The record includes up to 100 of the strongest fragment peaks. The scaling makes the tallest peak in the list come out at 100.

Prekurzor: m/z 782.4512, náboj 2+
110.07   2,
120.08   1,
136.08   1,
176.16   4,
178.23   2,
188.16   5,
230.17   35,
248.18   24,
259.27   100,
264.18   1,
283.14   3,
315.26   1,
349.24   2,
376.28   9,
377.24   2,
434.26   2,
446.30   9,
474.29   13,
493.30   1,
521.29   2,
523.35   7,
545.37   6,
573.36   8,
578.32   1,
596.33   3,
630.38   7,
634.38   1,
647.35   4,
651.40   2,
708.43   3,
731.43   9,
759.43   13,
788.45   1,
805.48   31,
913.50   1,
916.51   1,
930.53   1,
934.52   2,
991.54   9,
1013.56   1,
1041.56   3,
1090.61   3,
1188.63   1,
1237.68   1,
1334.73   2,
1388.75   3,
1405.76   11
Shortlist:
1) [+229.1629]-PFVGEPGQFK[+229.1629], 99%
Calculated mass: 1562.8863 Da | Explained intensity: 51% | Backbone bonds with an ion: 9 of 9 | Protein match: Phosphopentomutase (drm, P46353) | Residues: 200-209 | Protein's organism: Bacillus subtilis | Neutral mass: 1562.888 Da | Order not shown by the fragments: none
Annotated peaks: 120.08 (Imm-F); 230.17 (cleaved tag); 283.14 (int PGQ); 376.28 (y1); 446.30 (a2); 474.29 (b2); 523.35 (y2); 545.37 (a3); 573.36 (b3); 630.38 (b4); 634.38 (y3-NH3); 651.40 (y3); 708.43 (y4); 731.43 (a5); 759.43 (b5); 788.45 (y5-NH3); 805.48 (y5); 913.50 (b7); 916.51 (y6-H2O); 934.52 (y6); 991.54 (y7); 1013.56 (a8); 1041.56 (b8); 1090.61 (y8); 1188.63 (b9); 1237.68 (y9)

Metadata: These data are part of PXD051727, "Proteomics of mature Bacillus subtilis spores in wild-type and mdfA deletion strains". The material is from Bacillus subtilis PY79. Protein digestion was performed with trypsin. The peptides were measured on Orbitrap Fusion.